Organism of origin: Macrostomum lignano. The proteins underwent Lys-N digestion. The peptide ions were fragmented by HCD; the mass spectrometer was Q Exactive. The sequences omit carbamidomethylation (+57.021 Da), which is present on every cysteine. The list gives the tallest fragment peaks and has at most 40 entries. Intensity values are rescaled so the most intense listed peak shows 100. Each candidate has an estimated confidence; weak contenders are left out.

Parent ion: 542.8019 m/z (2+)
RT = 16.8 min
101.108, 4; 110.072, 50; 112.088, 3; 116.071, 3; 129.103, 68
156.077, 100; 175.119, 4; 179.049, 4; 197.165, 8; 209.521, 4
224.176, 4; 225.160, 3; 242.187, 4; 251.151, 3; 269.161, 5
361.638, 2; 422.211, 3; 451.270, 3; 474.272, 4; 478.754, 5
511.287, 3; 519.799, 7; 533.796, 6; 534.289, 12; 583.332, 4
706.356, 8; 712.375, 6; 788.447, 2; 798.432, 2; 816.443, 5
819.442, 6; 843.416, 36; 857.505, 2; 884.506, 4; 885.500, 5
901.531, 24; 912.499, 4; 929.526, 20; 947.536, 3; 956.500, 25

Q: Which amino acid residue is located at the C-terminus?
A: Histidine, written H.

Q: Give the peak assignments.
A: {"y(1) +H": 156.08, "y(2) +L": 269.16, "y(5) +RGT": 583.33, "y(6) +E": 712.38, "y(7) +M": 843.42, "y(7)^2": 422.21, "y(8) +L": 956.50, "y(8)^2": 478.75, "b(2) +KL": 242.19, "b(7)": 816.44, "b(8) +L": 929.53, "y(2)-H2O": 251.15, "b(2)-H2O": 224.18, "b(2)-NH3": 225.16, "b(7)-H2O": 798.43, "b(8)-NH3": 912.50, "a(1)": 101.11, "a(7)": 788.45, "a(8)": 901.53, "precursor-H2O^2": 533.80, "precursor-NH3^2": 534.29, "immonium H": 110.07, "immonium R-NH3": 112.09}

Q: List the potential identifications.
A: KLMERGTLH (confidence 99%)